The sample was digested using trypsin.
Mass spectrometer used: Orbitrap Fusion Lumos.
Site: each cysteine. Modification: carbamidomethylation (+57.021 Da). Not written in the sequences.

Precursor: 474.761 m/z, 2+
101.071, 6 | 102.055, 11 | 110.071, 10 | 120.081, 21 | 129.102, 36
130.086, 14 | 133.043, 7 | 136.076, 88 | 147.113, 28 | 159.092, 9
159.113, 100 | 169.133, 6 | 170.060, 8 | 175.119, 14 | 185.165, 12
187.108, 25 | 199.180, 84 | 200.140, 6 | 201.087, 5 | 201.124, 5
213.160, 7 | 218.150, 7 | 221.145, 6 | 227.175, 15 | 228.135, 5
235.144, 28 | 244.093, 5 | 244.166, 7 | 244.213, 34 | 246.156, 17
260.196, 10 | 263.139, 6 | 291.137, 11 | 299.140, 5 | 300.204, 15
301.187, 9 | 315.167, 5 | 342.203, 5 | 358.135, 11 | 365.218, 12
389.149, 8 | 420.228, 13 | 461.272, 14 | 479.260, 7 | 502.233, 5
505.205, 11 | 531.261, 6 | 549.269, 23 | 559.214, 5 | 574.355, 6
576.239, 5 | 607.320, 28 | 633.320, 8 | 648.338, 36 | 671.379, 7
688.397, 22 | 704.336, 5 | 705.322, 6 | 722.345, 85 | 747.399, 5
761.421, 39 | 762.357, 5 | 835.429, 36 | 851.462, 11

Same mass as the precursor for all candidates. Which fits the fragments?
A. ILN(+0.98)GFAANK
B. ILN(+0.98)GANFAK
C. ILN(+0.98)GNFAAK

B. The number of matched b and y ions is 6 for A, 9 for B and 7 for C.

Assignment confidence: secure, 99%
Annotation: 147.113: y1, 218.150: y2, 365.218: y3, 479.260: y4, 607.320: y6, 722.345: y7, 835.429: y8, 227.175: b2, 342.203: b3, 129.102: y1-H2O, 130.086: y1-NH3, 200.140: y2-H2O, 201.124: y2-NH3, 705.322: y7-NH3, 199.180: a2, 244.093: internal N(+0.98)GA, 358.135: internal N(+0.98)GAN, 120.081: imm F